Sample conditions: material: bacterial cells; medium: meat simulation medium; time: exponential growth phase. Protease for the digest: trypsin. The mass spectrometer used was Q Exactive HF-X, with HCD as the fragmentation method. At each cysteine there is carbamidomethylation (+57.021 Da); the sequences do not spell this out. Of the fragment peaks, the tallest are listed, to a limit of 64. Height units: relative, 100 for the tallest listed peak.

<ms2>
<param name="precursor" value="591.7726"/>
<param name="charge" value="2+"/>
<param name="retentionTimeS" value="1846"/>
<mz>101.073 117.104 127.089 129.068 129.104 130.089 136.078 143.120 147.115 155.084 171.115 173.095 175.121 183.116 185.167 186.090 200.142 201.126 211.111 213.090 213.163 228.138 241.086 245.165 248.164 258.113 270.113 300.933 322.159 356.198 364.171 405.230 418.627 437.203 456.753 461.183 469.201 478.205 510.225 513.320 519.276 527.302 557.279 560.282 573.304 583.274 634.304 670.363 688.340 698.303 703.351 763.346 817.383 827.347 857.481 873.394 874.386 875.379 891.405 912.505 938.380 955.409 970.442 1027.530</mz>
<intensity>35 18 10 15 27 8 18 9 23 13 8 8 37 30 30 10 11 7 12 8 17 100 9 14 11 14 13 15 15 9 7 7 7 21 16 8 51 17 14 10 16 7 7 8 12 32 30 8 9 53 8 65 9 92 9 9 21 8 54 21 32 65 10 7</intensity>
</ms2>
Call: GAVQEDNFM[+15.9949]R - near certain
Modified residues: oxidation on M9
Calculated mass: 1181.5135 Da
Precursor error: +14.5 ppm
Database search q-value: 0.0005
Protein match: DNA polymerase III PolC-type (polC, A0AAW9JNV0)
Location: 306-315
Taxon: Carnobacterium maltaromaticum
Order taken from the database: G1-A2, N7-F8
Annotation: a2+ = 101.073, b2+ = 129.068, internal-AV-CO = 143.120, internal-AV = 171.115, y1+ = 175.121, a3+ = 200.142, b3+ = 228.138, internal-QE = 258.113, y2+ = 322.159, b4+ = 356.198, y3-CH4SO+ = 405.230, y7-H2O++ = 469.201, y7++ = 478.205, y4-CH4SO+ = 519.276, y4+ = 583.274, y5-CH4SO+ = 634.304, y5+ = 698.303, y6-CH4SO+ = 763.346, y6+ = 827.347, y7-CH4SO+ = 891.405, y7-NH3+ = 938.380, y7+ = 955.409